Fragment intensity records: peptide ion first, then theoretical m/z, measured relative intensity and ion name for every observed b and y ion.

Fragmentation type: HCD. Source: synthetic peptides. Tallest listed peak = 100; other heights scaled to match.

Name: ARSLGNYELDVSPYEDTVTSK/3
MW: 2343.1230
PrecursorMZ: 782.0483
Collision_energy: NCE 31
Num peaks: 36
147.113 5 y1
228.146 3 b2
234.145 11 y2
300.167 1 b6++
315.178 3 b3
335.193 24 y3
381.698 13 b7++
428.262 10 b4
434.261 10 y4
446.220 24 b8++
471.724 4 y8++
485.283 5 b5
502.762 8 b9++
520.251 89 y9++
535.309 18 y5
560.275 25 b10++
563.767 30 y10++
599.326 33 b6
609.809 3 b11++
650.336 18 y6
653.325 11 b12++
701.852 1 b13++
762.389 37 b7
779.378 29 y7
873.409 1 y15++
891.432 72 b8
942.441 27 y8
1004.516 17 b9
1039.494 100 y9
1119.543 99 b10
1126.526 61 y10
1218.611 17 b11
1225.595 9 y11
1305.643 22 b12
1340.622 10 y12
1453.706 3 y13

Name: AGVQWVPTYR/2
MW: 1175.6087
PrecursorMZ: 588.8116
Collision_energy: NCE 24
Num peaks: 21
129.066 1 b2
175.119 2 y1
228.134 21 b3
318.179 1 y5++
338.182 1 y2
356.193 17 b4
439.230 2 y3
475.248 18 y7++
524.782 4 y8++
536.283 100 y4
542.272 18 b5
553.293 1 y9++
635.351 41 y5
641.341 21 b6
738.393 1 b7
821.430 60 y6
839.441 1 b8
949.489 15 y7
1002.504 1 b9
1048.557 1 y8
1105.579 1 y9

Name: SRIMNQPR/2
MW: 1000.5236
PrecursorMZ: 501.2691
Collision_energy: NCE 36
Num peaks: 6
175.119 100 y1
272.172 18 y2
602.308 20 b5
645.314 16 y5
730.366 26 b6
758.398 60 y6

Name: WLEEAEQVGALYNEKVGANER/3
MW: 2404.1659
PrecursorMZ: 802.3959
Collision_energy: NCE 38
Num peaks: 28
175.119 47 y1
300.171 37 b2
304.162 11 y2
387.217 5 y7++
418.204 14 y3
429.213 14 b3
489.242 13 y4
508.760 4 y9++
546.263 100 y5
558.256 5 b4
590.291 10 y10++
629.293 8 b5
645.331 76 y6
646.833 6 y11++
682.352 5 y12++
710.863 16 y13++
758.336 3 b6
760.397 4 y14++
773.426 62 y7
902.469 39 y8
930.462 3 b16++
1016.512 72 y9
1179.575 76 y10
1292.659 33 y11
1363.696 16 y12
1420.718 80 y13
1519.786 20 y14
1647.845 3 y15

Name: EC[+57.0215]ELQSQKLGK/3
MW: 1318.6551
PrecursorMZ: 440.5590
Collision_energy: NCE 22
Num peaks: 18
147.113 3 y1
204.134 4 y2
223.160 2 y4++
287.190 1 y5++
290.081 4 b2
317.218 4 y3
330.706 44 y6++
394.735 56 y7++
419.123 1 b3
445.313 3 y4
451.277 64 y8++
515.798 100 y9++
532.207 1 b4
558.771 1 b9++
573.372 2 y5
595.814 11 y10++
660.404 10 y6
788.462 2 y7

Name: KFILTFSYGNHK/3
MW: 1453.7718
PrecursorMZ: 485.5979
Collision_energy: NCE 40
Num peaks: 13
147.113 100 y1
276.171 6 b2
284.172 39 y2
309.653 9 y5++
389.255 19 b3
398.215 7 y3
419.247 7 b7++
455.236 46 y4
502.339 18 b4
603.386 19 b5
618.299 37 y5
705.331 33 y6
852.400 10 y7

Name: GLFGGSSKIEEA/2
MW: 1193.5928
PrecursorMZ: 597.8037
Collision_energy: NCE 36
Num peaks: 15
171.113 65 b2
219.098 17 y2
318.181 12 b3
375.203 8 b4
432.224 5 b5
589.319 28 y5
606.288 6 b7
676.351 22 y6
734.383 9 b8
763.383 17 y7
820.405 43 y8
847.467 23 b9
877.426 100 y9
976.510 20 b10
1024.495 29 y10

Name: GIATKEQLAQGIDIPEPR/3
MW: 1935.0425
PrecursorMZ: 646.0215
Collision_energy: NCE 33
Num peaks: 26
171.113 29 b2
175.119 14 y1
242.150 11 b3
249.637 11 y4++
272.172 56 y2
343.198 4 b4
364.701 3 b7++
401.214 3 y3
421.243 4 b8++
456.761 4 b9++
498.267 100 y4
549.301 9 b11++
600.335 8 b6
611.351 65 y5
726.378 79 y6
728.394 21 b7
797.433 5 y14++
839.462 13 y7
841.478 20 b8
881.473 4 b17++
883.476 7 y16++
896.484 54 y8
912.515 17 b9
1024.542 12 y9
1095.579 11 y10
1097.595 11 b11

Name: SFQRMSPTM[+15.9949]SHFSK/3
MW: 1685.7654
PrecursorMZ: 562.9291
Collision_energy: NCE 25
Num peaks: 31
147.113 13 y1
234.145 13 y2
235.108 20 b2
259.640 2 y4++
260.137 4 b4++
303.156 3 y5++
325.658 4 b5++
369.174 18 b6++
376.673 5 y6++
381.213 14 y3
417.700 10 b7++
468.224 15 b8++
475.724 44 y8++
518.272 11 y4
519.240 4 y9++
519.267 5 b4
541.742 4 b9++
584.760 2 y10++
605.304 26 y5
650.308 9 b5
653.787 12 b11++
662.810 18 y11++
726.840 100 y12++
737.340 49 b6
752.340 22 y6
770.837 15 b13++
800.374 8 y13++
853.387 34 y7
935.440 4 b8
950.440 20 y8
1037.472 3 y9

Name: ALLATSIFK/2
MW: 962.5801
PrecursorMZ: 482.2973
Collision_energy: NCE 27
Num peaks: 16
147.113 3 y1
185.128 80 b2
294.181 10 y2
298.213 17 b3
333.695 1 y6++
369.250 3 b4
390.237 17 y7++
407.265 2 y3
446.779 3 y8++
470.297 1 b5
494.297 6 y4
595.345 29 y5
666.382 66 y6
779.466 100 y7
817.482 1 b8
892.550 2 y8

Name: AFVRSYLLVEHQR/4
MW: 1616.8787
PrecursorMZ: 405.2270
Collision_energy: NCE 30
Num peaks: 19
175.119 43 y1
219.113 12 b2
220.622 19 y3++
285.143 8 y4++
303.178 24 y2
334.677 21 y5++
391.219 15 y6++
434.242 3 y10+++
440.236 65 y3
447.761 4 y7++
467.265 23 y11+++
516.288 9 y12+++
561.314 6 b5
569.279 100 y4
650.860 3 y10++
668.347 79 y5
724.378 5 b6
781.432 23 y6
894.516 3 y7

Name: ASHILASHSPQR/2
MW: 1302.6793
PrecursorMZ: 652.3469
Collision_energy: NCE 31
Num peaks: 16
175.119 5 y1
296.135 75 b3
400.230 11 y3
409.219 42 b4
487.262 17 y4
522.303 24 b5
573.312 44 y10++
593.341 10 b6
616.828 11 y11++
624.321 15 y5
711.353 37 y6
782.390 63 y7
895.474 100 y8
904.464 6 b9
1008.559 33 y9
1129.575 3 b11